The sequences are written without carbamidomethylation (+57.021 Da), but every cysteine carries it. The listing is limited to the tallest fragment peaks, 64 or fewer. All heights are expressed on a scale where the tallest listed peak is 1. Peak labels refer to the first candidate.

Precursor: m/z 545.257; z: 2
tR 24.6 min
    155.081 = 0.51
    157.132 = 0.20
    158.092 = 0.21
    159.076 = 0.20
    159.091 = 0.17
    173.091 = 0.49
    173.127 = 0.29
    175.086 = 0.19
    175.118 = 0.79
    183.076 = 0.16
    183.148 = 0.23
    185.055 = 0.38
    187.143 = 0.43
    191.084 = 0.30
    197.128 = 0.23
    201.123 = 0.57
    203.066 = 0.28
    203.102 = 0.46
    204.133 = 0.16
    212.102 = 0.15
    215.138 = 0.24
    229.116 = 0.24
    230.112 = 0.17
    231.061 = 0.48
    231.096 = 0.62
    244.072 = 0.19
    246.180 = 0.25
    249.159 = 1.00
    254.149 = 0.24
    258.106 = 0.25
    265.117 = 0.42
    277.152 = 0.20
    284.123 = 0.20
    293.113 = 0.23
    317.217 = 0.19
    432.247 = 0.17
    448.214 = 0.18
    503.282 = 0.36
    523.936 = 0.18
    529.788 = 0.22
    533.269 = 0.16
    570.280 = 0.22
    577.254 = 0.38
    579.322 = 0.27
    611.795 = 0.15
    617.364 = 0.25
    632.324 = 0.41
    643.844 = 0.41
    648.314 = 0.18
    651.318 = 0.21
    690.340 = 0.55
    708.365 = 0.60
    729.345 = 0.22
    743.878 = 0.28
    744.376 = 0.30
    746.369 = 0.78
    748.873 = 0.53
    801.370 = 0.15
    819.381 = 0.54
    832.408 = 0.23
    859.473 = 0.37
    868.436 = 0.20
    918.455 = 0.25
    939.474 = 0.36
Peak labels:
246.180	y2
317.217	y3
432.247	y4
503.282	y5
632.324	y6
746.369	y7
231.061	b2
729.345	y7-17
203.066	a2
Assignment: DDLNEADAVK
Confidence in the match: very high
Modifications: none | Formula: C44H72N12O20 | Calculated monoisotopic mass: 1088.4986 Da | Intensity explained: 15% | Backbone bonds with an ion: 7 of 9 | Measured neutral mass: 1088.499 Da | Order not shown by the fragments: V9-K10

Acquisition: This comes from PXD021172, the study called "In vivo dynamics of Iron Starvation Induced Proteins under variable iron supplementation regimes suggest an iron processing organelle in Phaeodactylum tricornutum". The specimen is from Phaeodactylum tricornutum. Digestion protease: trypsin. These spectra were measured on Q Exactive Plus.